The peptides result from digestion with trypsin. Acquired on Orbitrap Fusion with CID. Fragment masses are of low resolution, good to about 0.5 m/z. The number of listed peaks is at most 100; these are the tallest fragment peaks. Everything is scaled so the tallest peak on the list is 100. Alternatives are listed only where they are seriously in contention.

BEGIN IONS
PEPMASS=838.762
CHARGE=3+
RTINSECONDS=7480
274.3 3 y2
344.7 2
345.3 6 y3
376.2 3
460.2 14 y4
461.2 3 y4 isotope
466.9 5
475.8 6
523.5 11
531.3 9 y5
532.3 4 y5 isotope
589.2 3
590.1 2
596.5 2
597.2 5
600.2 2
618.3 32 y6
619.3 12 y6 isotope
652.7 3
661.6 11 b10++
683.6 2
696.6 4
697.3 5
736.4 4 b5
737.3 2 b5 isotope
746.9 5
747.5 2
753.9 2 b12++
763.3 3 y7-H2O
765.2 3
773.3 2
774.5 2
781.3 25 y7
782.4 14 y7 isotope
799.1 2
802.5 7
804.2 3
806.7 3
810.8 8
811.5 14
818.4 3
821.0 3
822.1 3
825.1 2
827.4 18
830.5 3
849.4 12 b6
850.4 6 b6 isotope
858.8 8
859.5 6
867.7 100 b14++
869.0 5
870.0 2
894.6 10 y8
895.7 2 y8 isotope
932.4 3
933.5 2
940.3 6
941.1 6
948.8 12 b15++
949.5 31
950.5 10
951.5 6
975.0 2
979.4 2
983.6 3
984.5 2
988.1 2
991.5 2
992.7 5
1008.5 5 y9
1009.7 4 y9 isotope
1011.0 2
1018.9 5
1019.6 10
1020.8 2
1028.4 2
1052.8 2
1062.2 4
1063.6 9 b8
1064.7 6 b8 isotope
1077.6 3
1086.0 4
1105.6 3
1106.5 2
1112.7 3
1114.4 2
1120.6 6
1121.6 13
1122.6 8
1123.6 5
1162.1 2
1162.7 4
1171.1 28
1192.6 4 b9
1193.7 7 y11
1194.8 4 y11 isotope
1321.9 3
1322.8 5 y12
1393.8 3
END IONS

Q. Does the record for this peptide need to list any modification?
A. Yes, specifically a TMT 6/10/11-plex tag on the N-terminus.

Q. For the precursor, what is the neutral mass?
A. 2513.264 Da, obtained as 3 × (m/z − 1.00728).

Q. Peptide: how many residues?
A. The peptide is 21 residues long.

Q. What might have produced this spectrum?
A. [+229.1629]-STGNFLTLEEANNLYSADAVR
Reliability: 0.99

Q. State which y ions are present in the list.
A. y2, y3, y4, y5, y6, y7, y8, y9, y11 and y12.

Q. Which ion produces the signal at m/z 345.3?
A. Peak at m/z 345.3, assigned y3: the last 3 residues (AVR), charge 1+.